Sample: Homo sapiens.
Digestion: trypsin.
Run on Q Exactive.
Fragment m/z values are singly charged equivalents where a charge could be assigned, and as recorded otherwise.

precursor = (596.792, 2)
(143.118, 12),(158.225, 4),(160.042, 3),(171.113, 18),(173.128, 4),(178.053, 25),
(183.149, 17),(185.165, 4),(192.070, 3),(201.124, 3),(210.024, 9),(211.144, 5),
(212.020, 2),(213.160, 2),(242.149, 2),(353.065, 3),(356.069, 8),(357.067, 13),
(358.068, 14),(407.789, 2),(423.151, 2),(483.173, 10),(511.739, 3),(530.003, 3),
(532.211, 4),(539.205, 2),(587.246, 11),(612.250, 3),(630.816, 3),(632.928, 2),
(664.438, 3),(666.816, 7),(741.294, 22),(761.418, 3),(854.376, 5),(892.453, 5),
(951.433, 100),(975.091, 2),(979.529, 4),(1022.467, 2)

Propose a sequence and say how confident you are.
GLAPIEC[+57.0215]YNR
Conf.: 99%
Competing matches: none

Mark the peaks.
{"y7": 951.43, "y5": 741.29, "b2": 171.11, "int PI-CO": 183.15, "a2": 143.12, "y6": 854.38, "int PI": 211.14, "y8^2+": 511.74, "y4": 612.25, "y8": 1022.47, "b3": 242.15}

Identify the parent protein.
Structural maintenance of chromosomes flexible hinge domain-containing protein 1 (SMCHD1, A6NHR9), residues 499 to 508.

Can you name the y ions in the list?
y4, y5, y6, y7 and y8.

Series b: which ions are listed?
b2 and b3.

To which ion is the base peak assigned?
The annotation at m/z 951.433 is y7, which stands for the last 7 residues (PIECYNR), charge 1+.